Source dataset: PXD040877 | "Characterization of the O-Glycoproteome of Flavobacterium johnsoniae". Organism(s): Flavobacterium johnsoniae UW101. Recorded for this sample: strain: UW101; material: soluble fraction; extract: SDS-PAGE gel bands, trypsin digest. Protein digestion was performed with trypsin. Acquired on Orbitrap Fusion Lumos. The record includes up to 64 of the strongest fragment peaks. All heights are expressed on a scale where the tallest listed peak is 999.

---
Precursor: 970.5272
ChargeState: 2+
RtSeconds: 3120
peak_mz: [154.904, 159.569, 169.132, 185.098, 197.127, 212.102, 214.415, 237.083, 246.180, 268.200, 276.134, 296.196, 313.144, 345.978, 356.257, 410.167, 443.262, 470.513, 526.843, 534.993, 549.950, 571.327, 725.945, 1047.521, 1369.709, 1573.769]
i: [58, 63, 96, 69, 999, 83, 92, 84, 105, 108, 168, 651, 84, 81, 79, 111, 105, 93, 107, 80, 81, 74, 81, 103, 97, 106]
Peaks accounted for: 246.180 y(2), 197.127 b(2), 296.196 b(3), 443.262 b(4), 169.132 a(2), 268.200 a(3), 276.134 int FQ, 410.167 int FFD
Interpretation: [Delta:H(2)C(2)]-LGVFQTNTAFFDTILVK (confidence 40%)